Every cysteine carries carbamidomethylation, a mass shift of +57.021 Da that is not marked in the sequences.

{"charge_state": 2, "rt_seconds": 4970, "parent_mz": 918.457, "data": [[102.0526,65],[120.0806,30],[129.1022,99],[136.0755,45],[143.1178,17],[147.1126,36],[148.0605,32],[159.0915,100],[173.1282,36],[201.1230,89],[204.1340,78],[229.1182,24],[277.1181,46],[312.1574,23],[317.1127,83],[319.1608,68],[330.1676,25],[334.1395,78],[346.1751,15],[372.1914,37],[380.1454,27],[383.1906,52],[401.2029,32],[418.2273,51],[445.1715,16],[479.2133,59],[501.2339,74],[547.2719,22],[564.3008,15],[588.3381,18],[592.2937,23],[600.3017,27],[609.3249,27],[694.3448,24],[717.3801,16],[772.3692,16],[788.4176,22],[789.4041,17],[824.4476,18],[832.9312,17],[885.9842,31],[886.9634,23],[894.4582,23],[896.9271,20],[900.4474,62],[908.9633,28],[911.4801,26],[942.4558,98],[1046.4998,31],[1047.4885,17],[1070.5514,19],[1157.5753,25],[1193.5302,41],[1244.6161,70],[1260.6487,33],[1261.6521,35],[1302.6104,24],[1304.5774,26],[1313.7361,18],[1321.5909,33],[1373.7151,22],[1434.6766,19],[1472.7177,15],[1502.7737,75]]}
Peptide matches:
  VTYDISSKPPATIEWE	99%
Theoretical neutral mass: 1834.8989 Da
Cleavages seen: 10 of 15
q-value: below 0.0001
Residues the ladder does not order: V1-T2, P9-T12, I13-E14
Ions assigned: Imm-Y (136.0755), y1 (148.0605), Imm-W (159.0915), a2 (173.1282), b2 (201.1230), y2 (334.1395), b3-H2O (346.1751), internal TYD (380.1454), y3-H2O (445.1715), b4 (479.2133), a5 (564.3008), b5 (592.2937), internal PPATIE (609.3249), b8 (894.4582), y8 (942.4558), y9 (1070.5514), y10 (1157.5753), y11 (1244.6161), b12 (1260.6487), b12 iso1 (1261.6521), y13 (1472.7177), b14 (1502.7737)

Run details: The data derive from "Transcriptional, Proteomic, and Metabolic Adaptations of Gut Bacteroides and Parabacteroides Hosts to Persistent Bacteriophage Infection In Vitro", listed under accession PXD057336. Protease used: trypsin. MS/MS on Orbitrap Exploris 480, fragmentation by HCD.